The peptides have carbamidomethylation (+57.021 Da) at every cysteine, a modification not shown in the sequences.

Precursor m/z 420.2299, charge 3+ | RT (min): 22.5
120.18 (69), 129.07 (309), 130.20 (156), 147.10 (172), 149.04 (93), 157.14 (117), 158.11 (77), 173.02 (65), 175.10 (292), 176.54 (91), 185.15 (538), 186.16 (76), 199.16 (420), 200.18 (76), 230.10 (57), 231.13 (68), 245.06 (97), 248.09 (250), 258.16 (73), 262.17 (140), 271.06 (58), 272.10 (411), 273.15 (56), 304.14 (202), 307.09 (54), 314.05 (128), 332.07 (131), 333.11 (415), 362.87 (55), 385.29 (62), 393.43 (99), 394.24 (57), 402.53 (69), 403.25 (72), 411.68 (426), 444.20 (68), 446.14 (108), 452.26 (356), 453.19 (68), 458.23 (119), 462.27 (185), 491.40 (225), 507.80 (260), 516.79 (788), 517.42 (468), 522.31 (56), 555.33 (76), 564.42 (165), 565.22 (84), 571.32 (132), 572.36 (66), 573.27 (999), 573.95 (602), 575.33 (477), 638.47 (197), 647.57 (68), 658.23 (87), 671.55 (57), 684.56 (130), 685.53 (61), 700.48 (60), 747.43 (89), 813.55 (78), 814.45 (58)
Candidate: IIERGDIEASR
Chance of being right: 0.99
Formula: C52H91N17O19 | Error: +0.1 ppm | Measured neutral mass: 1257.668 Da
What each peak is: 157.14 y(1)-H2O+; 175.10 y(1)+; 199.16 a(2)+; 245.06 y(2)-NH3+; 262.17 y(2)+; 333.11 y(3)+; 444.20 y(4)-H2O+; 452.26 y(8)++; 462.27 y(4)+; 507.80 y(9)-H2O++; 516.79 y(9)++; 564.42 y(10)-H2O++; 573.27 y(10)++; 575.33 y(5)+; 747.43 y(7)+

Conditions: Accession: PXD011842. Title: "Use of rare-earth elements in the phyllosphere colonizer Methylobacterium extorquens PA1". Organism: Methylorubrum extorquens PA1. The sample: strain: PA1; material: bacterial cells. Peptides were generated by digestion with trypsin. Spectra were recorded on Orbitrap Fusion using HCD fragmentation. Fragment m/z values are accurate only to about 0.5.